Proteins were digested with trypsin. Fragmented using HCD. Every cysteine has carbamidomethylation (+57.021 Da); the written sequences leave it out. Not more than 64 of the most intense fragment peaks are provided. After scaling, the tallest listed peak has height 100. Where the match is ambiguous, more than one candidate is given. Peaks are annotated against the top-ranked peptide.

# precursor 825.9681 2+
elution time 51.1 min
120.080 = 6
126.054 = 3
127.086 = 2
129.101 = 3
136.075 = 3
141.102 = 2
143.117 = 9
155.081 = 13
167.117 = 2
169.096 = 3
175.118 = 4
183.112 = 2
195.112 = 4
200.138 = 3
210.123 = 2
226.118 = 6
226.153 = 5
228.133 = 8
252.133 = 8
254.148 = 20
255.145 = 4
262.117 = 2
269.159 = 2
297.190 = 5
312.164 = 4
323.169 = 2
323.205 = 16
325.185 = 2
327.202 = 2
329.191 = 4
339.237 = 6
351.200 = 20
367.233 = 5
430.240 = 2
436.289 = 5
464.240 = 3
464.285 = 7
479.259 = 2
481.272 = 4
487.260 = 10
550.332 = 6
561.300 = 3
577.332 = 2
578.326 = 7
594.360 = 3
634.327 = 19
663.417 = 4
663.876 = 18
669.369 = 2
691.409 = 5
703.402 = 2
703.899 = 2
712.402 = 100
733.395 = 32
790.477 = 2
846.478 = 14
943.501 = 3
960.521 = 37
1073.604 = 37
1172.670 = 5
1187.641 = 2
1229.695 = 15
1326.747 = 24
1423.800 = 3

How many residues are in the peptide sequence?
17 residues in total.

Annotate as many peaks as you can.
{"175.118": "y1 +R", "329.191": "y3 +GP", "430.240": "y4 +T", "487.260": "y5 +G", "634.327": "y6 +F", "733.395": "y7 +V", "846.478": "y8 +I", "960.521": "y9 +N", "1073.604": "y10 +I", "1172.670": "y11 +V", "1229.695": "y12 +G", "1326.747": "y13 +P", "663.876": "y13^2+", "1423.800": "y14 +P", "712.402": "y14^2+", "228.133": "b3 +AGV", "325.185": "b4 +P", "479.259": "b6 +PG", "578.326": "b7 +V", "691.409": "b8 +I", "255.145": "y2-NH3", "312.164": "y3-NH3", "943.501": "y9-NH3", "703.402": "y14-H2O^2+", "210.123": "b3-H2O", "200.138": "a3", "297.190": "a4", "550.332": "a7", "663.417": "a8", "127.086": "internal-PG-CO", "155.081": "internal-PG", "167.117": "internal-PP-CO", "195.112": "internal-PP", "252.133": "internal-PPG", "254.148": "internal-GVP", "327.202": "internal-VIN", "351.200": "internal-GVPP", "367.233": "internal-PGVI", "464.285": "internal-PPGVI", "481.272": "internal-PGVIN", "594.360": "internal-PGVINI", "120.080": "immonium F", "703.899": "y14-H2O^2+ 13C"}

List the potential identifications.
1. AGVPPGVINIVFGTGPR (very high, 99%)